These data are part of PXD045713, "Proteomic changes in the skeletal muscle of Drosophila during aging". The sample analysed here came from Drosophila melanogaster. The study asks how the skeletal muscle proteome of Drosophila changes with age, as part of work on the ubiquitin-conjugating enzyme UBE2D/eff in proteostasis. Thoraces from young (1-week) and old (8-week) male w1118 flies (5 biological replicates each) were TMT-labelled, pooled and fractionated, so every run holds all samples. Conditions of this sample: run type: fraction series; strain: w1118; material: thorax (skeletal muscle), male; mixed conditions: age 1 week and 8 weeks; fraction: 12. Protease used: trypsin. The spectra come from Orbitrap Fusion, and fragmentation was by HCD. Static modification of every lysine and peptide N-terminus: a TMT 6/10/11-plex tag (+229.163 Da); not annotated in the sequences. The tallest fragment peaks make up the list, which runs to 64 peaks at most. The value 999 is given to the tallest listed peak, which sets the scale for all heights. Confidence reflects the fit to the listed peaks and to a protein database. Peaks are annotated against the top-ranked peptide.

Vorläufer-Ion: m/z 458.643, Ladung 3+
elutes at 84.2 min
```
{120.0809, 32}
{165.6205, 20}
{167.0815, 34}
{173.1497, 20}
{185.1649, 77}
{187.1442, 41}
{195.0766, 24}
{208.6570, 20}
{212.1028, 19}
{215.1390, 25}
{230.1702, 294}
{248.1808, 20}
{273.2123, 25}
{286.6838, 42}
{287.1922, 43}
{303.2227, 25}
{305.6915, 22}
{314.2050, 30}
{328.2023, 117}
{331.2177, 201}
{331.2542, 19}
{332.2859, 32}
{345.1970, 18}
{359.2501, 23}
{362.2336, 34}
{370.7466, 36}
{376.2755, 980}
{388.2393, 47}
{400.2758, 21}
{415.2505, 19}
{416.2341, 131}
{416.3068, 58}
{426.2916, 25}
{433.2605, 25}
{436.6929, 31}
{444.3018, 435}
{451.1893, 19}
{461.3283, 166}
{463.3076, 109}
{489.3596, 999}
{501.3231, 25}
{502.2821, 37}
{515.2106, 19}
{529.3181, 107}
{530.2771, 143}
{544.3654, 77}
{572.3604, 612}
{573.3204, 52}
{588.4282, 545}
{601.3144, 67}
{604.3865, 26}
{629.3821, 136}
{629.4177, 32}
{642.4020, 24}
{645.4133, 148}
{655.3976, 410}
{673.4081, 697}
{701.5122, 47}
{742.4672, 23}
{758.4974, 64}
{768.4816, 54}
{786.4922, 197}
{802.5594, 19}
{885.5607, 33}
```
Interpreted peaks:
489.3596  y2
376.2755  y1
673.4081  b4
572.3604  b3
588.4282  y3
444.3018  b2
655.3976  b4-H2O
230.1702  intact tag
331.2177  b1
786.4922  b5
645.4133  a4
544.3654  a3
758.4974  a5
416.3068  a2
768.4816  b5-H2O
701.5122  y4
187.1442  int(TL-CO)
885.5607  b6
314.2050  int(TLV)
426.2916  b2-H2O
303.2227  a1
215.1390  int(TL)
359.2501  y1-NH3
802.5594  y5
Assignment: TLQTLVIK, probability 99%
Chemical formula: C58[13C]8H118N12[15N]2O16; Monoisotopic mass: 1372.9059 Da; Explained intensity: 76%; Bond coverage: 7 of 7; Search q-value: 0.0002; Observed mass: 1372.907 Da